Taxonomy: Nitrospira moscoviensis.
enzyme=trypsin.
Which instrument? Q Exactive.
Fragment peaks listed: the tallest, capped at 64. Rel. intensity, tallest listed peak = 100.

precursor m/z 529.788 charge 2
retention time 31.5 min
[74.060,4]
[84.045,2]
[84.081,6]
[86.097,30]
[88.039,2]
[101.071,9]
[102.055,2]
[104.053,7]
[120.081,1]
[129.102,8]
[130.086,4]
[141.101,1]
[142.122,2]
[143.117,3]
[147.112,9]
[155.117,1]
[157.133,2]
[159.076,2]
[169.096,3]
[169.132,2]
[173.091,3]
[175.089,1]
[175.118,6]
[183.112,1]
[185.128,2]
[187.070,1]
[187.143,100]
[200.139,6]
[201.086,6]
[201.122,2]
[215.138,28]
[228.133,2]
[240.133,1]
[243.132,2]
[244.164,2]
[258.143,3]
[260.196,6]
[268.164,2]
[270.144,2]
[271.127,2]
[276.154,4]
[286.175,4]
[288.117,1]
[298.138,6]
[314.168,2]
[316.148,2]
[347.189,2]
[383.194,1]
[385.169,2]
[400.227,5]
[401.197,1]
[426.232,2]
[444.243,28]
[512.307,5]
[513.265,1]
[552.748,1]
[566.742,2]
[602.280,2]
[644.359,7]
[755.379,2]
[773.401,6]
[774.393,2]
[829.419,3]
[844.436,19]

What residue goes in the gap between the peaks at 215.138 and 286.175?
Gap of 71.037 observed, consistent with residue mass 71.037 for alanine (A).

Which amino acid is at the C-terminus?
Lysine (K)

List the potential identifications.
TLAELSPAEK - confident, 99%

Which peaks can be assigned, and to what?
[(74.060, "a1"), (84.045, "imm(E-H2O)"), (84.081, "imm(K-NH3)"), (86.097, "imm(L/I)"), (102.055, "imm(E)"), (129.102, "y1-H2O"), (130.086, "y1-NH3"), (141.101, "internal-PA-CO"), (147.112, "y1"), (157.133, "internal-LA-CO"), (169.096, "internal-PA"), (173.091, "internal-AE-CO"), (183.112, "internal-LS-H2O"), (185.128, "internal-LA"), (187.143, "a2"), (201.086, "internal-AE"), (201.122, "internal-LS"), (215.138, "b2"), (243.132, "internal-EL"), (258.143, "y2-H2O"), (268.164, "b3-H2O"), (276.154, "y2"), (286.175, "b3"), (298.138, "internal-PAE"), (314.168, "y6-NH3^2+"), (347.189, "y3"), (385.169, "internal-SPAE"), (426.232, "y4-H2O"), (444.243, "y4"), (513.265, "y5-H2O"), (644.359, "y6"), (773.401, "y7"), (844.436, "y8")]